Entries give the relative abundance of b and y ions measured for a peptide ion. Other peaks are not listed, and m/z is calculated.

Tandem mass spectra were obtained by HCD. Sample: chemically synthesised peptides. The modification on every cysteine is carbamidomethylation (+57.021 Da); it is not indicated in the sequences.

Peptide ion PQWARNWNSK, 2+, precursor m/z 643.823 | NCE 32
peak 147.113 / 18 (y1); peak 226.119 / 78 (b2); peak 234.145 / 33 (y2)
peak 348.188 / 14 (y3); peak 412.198 / 10 (b3); peak 470.233 / 6 (b7++)
peak 483.235 / 4 (b4); peak 527.254 / 12 (b8++); peak 531.267 / 10 (y8++)
peak 534.267 / 6 (y4); peak 570.770 / 8 (b9++); peak 595.297 / 24 (y9++)
peak 639.336 / 8 (b5); peak 648.310 / 6 (y5); peak 753.379 / 12 (b6)
peak 804.411 / 10 (y6); peak 875.448 / 27 (y7); peak 939.458 / 14 (b7)
peak 1053.501 / 31 (b8); peak 1061.528 / 100 (y8); peak 1140.533 / 8 (b9)
peak 1189.586 / 20 (y9)

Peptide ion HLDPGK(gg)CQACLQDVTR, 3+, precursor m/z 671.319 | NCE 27
peak 175.119 / 12 (y1); peak 251.150 / 41 (b2); peak 276.167 / 8 (y2)
peak 366.177 / 65 (b3); peak 446.221 / 7 (y7++); peak 461.714 / 8 (b7++)
peak 490.262 / 20 (y4); peak 520.251 / 14 (b5); peak 525.743 / 14 (b8++)
peak 561.261 / 28 (b9++); peak 618.321 / 36 (y5); peak 625.784 / 11 (y10++)
peak 641.277 / 9 (b10++); peak 731.405 / 34 (y6); peak 746.853 / 15 (y11++)
peak 775.364 / 12 (y12++); peak 823.891 / 100 (y13++); peak 881.404 / 27 (y14++)
peak 891.435 / 81 (y7); peak 962.472 / 49 (y8); peak 1090.531 / 16 (y9)

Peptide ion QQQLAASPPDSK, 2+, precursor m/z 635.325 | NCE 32
peak 147.113 / 4 (y1); peak 234.145 / 21 (y2); peak 257.124 / 19 (b2)
peak 349.172 / 3 (y3); peak 385.183 / 8 (b3); peak 446.225 / 13 (y4)
peak 498.267 / 6 (b4); peak 543.277 / 100 (y5); peak 569.304 / 1 (b5)
peak 630.309 / 33 (y6); peak 701.346 / 26 (y7); peak 772.384 / 38 (y8)
peak 885.468 / 16 (y9); peak 1013.526 / 9 (y10)

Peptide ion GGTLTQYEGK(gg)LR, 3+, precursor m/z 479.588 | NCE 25
peak 115.050 / 14 (b2); peak 175.119 / 12 (y1); peak 216.098 / 21 (b3)
peak 265.674 / 8 (y3++); peak 288.203 / 20 (y2); peak 294.185 / 16 (y4++)
peak 329.182 / 4 (b4); peak 358.706 / 5 (y5++); peak 440.238 / 13 (y6++)
peak 504.267 / 12 (y7++); peak 530.341 / 10 (y3); peak 554.791 / 70 (y8++)
peak 558.288 / 6 (b6); peak 587.362 / 100 (y4); peak 611.333 / 27 (y9++)
peak 661.857 / 17 (y10++); peak 690.367 / 6 (y11++); peak 716.405 / 41 (y5)
peak 879.468 / 47 (y6); peak 1007.527 / 6 (y7)

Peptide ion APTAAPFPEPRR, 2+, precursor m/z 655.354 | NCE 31
peak 169.097 / 16 (b2); peak 175.119 / 100 (y1); peak 270.145 / 25 (b3)
peak 341.182 / 56 (b4); peak 412.219 / 37 (b5); peak 428.273 / 49 (y3)
peak 449.748 / 29 (y7++); peak 485.267 / 13 (y8++); peak 520.785 / 14 (y9++)
peak 568.298 / 4 (b11++); peak 571.309 / 18 (y10++); peak 619.836 / 44 (y11++)
peak 654.368 / 22 (y5); peak 898.489 / 88 (y7); peak 1135.589 / 21 (b11)
peak 1141.611 / 9 (y10)

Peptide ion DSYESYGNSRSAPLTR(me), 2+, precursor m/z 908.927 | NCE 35
peak 189.135 / 40 (y1); peak 203.066 / 2 (b2); peak 290.182 / 3 (y2)
peak 366.130 / 6 (b3); peak 451.264 / 5 (y8++); peak 495.172 / 5 (b4)
peak 500.319 / 16 (y4); peak 536.797 / 2 (y10++); peak 571.356 / 7 (y5)
peak 582.204 / 2 (b5); peak 618.328 / 4 (y11++); peak 658.388 / 15 (y6)
peak 661.844 / 38 (y12++); peak 726.365 / 3 (y13++); peak 807.897 / 5 (y14++)
peak 851.413 / 100 (y15++); peak 1159.465 / 2 (b10); peak 1317.534 / 11 (b12)
peak 1527.671 / 3 (b14); peak 1628.719 / 7 (b15)

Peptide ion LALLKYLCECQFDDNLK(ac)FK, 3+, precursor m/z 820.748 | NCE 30
peak 147.113 / 23 (y1); peak 185.128 / 84 (b2); peak 294.181 / 50 (y2)
peak 298.213 / 64 (b3); peak 411.297 / 18 (b4); peak 464.287 / 55 (y3)
peak 488.288 / 2 (b8++); peak 534.772 / 6 (y8++); peak 539.392 / 4 (b5)
peak 577.371 / 14 (y4); peak 678.816 / 6 (y10++); peak 691.414 / 31 (y5)
peak 702.455 / 27 (b6); peak 770.389 / 3 (b12++); peak 806.441 / 43 (y6)
peak 815.539 / 39 (b7); peak 823.353 / 6 (y12++); peak 921.468 / 96 (y7)
peak 975.570 / 15 (b8); peak 1025.474 / 21 (y15++); peak 1068.536 / 100 (y8)
peak 1082.016 / 13 (y16++); peak 1104.612 / 21 (b9); peak 1138.558 / 16 (y17++)
peak 1174.077 / 6 (y18++); peak 1196.595 / 26 (y9); peak 1264.643 / 8 (b10)
peak 1356.625 / 11 (y10); peak 1392.701 / 6 (b11); peak 1485.668 / 3 (y11)
peak 1645.698 / 3 (y12)

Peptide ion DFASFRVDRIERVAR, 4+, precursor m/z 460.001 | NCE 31
peak 175.119 / 4 (y1); peak 251.166 / 5 (y4++); peak 263.103 / 12 (b2)
peak 300.523 / 19 (y7+++); peak 334.140 / 1 (b3); peak 345.224 / 3 (y3)
peak 371.888 / 1 (y9+++); peak 372.230 / 4 (y6++); peak 450.280 / 7 (y7++)
peak 472.944 / 4 (y11+++); peak 498.260 / 3 (b12+++); peak 501.955 / 25 (y12+++)
peak 525.634 / 100 (y13+++); peak 574.657 / 7 (y14+++); peak 668.836 / 1 (b11++)
peak 938.437 / 2 (b8)

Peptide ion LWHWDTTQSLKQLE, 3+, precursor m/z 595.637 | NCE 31
peak 148.060 / 100 (y1); peak 261.145 / 22 (y2); peak 300.171 / 11 (b2)
peak 315.695 / 2 (y5++); peak 359.211 / 2 (y6++); peak 369.672 / 7 (b5++)
peak 389.203 / 12 (y3); peak 420.195 / 7 (b6++); peak 423.240 / 3 (y7++)
peak 437.230 / 50 (b3); peak 470.719 / 6 (b7++); peak 517.298 / 38 (y4)
peak 534.749 / 5 (b8++); peak 623.309 / 11 (b4); peak 630.382 / 21 (y5)
peak 634.807 / 1 (b10++); peak 698.854 / 5 (b11++); peak 717.414 / 56 (y6)
peak 738.336 / 21 (b5); peak 743.370 / 1 (y12++); peak 762.883 / 31 (b12++)
peak 819.425 / 8 (b13++); peak 839.383 / 23 (b6); peak 845.473 / 11 (y7)
peak 940.431 / 10 (b7); peak 946.520 / 1 (y8); peak 1068.490 / 6 (b8)
peak 1155.522 / 6 (b9); peak 1268.606 / 7 (b10); peak 1396.701 / 4 (b11)

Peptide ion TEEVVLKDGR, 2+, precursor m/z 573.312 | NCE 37
peak 175.119 / 10 (y1); peak 231.098 / 95 (b2); peak 232.140 / 98 (y2)
peak 294.677 / 4 (y5++); peak 344.211 / 9 (y6++); peak 347.167 / 21 (y3)
peak 360.140 / 78 (b3); peak 393.745 / 10 (y7++); peak 458.267 / 7 (y8++)
peak 459.209 / 22 (b4); peak 475.262 / 37 (y4); peak 522.788 / 5 (y9++)
peak 558.277 / 3 (b5); peak 588.346 / 81 (y5); peak 687.415 / 100 (y6)
peak 786.483 / 46 (y7); peak 914.483 / 2 (b8); peak 915.526 / 62 (y8)
peak 1044.568 / 4 (y9)